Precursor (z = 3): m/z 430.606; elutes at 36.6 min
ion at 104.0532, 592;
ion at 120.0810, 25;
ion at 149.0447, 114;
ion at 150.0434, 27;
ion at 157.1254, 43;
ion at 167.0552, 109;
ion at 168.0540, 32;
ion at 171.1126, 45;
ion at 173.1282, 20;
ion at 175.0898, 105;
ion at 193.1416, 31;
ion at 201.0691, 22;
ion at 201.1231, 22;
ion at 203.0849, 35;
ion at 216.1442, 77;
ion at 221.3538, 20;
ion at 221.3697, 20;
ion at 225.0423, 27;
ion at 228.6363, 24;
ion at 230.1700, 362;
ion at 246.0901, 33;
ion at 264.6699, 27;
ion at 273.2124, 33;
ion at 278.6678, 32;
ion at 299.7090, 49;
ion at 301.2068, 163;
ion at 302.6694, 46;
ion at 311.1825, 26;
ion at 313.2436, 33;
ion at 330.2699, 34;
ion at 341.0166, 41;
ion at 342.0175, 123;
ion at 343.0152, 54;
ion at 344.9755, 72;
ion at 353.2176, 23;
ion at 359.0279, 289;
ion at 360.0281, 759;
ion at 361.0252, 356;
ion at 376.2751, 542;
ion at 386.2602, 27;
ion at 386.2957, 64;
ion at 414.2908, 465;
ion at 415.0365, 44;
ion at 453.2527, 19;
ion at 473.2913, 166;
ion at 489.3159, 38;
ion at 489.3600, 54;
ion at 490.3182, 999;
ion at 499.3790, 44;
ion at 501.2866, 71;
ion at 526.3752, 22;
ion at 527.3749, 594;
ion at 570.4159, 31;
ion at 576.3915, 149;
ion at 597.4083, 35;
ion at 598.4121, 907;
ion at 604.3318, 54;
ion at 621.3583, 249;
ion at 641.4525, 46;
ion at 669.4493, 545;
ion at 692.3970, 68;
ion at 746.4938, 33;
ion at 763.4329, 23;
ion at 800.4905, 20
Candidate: [TMT6plex]-AIIAAMNK[TMT6plex]
P(correct): 99%
PTMs: a TMT 6/10/11-plex tag on the N-terminus and a TMT 6/10/11-plex tag on K8
Calculated mass: 1288.7943 Da
Explained intensity: 67%
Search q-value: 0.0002
Source protein: Protease (DQK91_14170, A0A6P1ZHW7)
Species: Oceanidesulfovibrio marinus
Neutral mass: 1288.796 Da
Stretches of unproven order: none
Explained peaks: 104.05 M immonium, 175.09 internal-AM-28, 203.08 internal-AM, 230.17 whole tag, 246.09 internal-MN, 273.21 a1, 301.21 b1, 302.67 y3-17^2, 311.18 y3^2, 376.28 y1, 386.30 a2, 414.29 b2, 473.29 y2-17, 490.32 y2, 499.38 a3, 527.37 b3, 570.42 a4, 598.41 b4, 604.33 y3-17, 621.36 y3, 641.45 a5, 669.45 b5, 692.40 y4, 763.43 y5, 800.49 b6

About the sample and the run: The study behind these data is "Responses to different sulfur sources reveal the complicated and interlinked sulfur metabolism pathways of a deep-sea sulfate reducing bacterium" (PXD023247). Taxon: Oceanidesulfovibrio marinus. Sample conditions: run type: fraction series; strain: CS1; material: cells. The proteins were cleaved with trypsin. For these measurements the instrument was Q Exactive Plus and fragmentation was done by HCD.